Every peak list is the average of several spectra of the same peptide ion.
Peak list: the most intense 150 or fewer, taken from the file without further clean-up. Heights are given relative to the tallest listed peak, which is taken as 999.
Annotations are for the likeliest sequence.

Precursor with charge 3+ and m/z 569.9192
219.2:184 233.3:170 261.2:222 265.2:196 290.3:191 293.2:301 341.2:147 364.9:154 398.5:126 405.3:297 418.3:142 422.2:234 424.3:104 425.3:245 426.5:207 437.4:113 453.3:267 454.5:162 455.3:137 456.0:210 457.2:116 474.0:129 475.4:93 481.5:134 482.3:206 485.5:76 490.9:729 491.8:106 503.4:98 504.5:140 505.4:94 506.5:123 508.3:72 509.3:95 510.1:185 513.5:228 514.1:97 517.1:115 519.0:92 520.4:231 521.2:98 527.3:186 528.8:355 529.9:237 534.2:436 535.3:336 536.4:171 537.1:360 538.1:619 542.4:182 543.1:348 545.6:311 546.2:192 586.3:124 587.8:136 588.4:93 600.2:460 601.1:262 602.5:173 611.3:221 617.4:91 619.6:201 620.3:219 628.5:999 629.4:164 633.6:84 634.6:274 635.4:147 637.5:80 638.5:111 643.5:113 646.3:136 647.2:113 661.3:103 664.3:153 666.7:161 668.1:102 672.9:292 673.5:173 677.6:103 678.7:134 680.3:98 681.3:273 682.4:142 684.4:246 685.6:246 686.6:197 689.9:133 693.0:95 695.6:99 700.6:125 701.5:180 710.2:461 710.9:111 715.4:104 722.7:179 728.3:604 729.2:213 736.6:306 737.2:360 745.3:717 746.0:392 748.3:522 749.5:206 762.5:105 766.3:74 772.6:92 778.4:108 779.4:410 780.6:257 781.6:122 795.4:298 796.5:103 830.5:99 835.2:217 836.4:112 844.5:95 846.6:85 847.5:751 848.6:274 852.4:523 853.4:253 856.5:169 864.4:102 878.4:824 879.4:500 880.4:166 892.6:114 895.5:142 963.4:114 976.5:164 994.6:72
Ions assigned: b2 at 219.2, b3 at 290.3, y4 at 405.3, b4 at 453.3, y9++ at 490.9, y5 at 534.2, b10++ at 587.8, b5 at 600.2, y11++ at 628.5, y6 at 681.3, y6 isotope at 682.4, y12++ at 710.2, b6 at 728.3, b6 isotope at 729.2, y13++ at 745.3, y7 at 795.4, y7 isotope at 796.5, y8 at 852.4, y8 isotope at 853.4, b7 at 856.5
Ranking:
1. FAAYFQQGNM[Oxidation]ESNGK: 0.99
Share of listed intensity explained: 26%
Source protein: Glucose-6-phosphate isomerase (pgi, P0A6T1)
Location: 345-359
Organism: Escherichia coli
Order taken from the database: F1-A2, S12-K15

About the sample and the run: Species: Escherichia coli. Fragmented by CID. MS2 resolution: low (0.5 m/z tolerance).